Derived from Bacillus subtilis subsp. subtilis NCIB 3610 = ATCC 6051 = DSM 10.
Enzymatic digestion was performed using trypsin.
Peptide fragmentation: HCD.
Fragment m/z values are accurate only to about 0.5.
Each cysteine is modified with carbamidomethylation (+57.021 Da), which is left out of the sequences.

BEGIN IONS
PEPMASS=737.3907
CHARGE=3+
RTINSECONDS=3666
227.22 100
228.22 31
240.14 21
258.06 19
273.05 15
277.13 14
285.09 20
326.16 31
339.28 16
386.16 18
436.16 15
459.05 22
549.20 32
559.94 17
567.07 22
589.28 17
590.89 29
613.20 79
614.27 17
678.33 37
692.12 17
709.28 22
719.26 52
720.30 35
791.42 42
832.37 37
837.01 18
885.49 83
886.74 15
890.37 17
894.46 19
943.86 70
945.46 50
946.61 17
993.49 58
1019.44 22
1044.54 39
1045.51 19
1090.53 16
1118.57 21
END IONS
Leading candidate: (pyro)-QELIDHIIVFENYPLQQK
Confidence in the match: good
Formula: C103H156N24O30
Mass error: +3.8 ppm
Share of listed intensity explained: 35%
Source protein: Plipastatin synthase subunit E (ppsE, O31827)
Precursor neutral mass: 2209.150 Da
What each peak is: 258.06: y2-NH3; 326.16: a3; 386.16: y3-NH3; 613.20: y5; 614.27: y5 isotope; 709.28: b12-NH3++ or b12-H2O++; 719.26: b6; 832.37: b7; 890.37: y7; 945.46: b8; 946.61: b8 isotope; 1019.44: y8; 1044.54: b9; 1045.51: b9 isotope